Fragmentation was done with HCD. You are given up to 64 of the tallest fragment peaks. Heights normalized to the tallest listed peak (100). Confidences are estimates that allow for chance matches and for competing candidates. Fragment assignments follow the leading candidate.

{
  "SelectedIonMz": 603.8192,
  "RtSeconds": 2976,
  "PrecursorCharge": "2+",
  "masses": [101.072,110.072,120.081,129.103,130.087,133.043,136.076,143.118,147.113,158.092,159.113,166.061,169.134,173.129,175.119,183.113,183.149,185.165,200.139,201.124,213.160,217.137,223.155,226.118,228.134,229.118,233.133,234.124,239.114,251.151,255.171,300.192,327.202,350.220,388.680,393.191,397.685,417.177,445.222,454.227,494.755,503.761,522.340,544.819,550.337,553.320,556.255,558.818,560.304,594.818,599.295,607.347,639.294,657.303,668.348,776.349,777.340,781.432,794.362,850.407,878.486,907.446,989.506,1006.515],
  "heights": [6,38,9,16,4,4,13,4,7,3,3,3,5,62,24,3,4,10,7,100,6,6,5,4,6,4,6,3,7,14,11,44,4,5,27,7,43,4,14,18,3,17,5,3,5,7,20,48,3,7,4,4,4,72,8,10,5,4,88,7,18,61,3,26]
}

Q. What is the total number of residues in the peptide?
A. The peptide has 10 residues.

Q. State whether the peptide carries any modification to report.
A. None to report.

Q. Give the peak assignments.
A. y1 (175.119), y3 (393.191), y4 (556.255), y5 (657.303), y6 (794.362), y6(2+) (397.685), y7 (907.446), y7(2+) (454.227), y8 (1006.515), y8(2+) (503.761), y9(2+) (560.304), b2 (201.124), b3 (300.192), b5 (550.337), y1-NH3 (158.092), y5-H2O (639.294), y6-H2O (776.349), y6-NH3 (777.340), y6-H2O(2+) (388.680), y7-H2O(2+) (445.222), y8-H2O(2+) (494.755), b2-H2O (183.113), a2 (173.129), a5 (522.340), prec-H2O(2+) (594.818), LV-CO internal (185.165), LV internal (213.160), LH-CO internal (223.155), HT internal (239.114), LH internal (251.151), VLH internal (350.220), immonium H (110.072), immonium Y (136.076)

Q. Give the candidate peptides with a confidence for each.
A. SLVLHTYSMR 0.99

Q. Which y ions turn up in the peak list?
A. y1, y3, y4, y5, y6, y7, y8 and y9.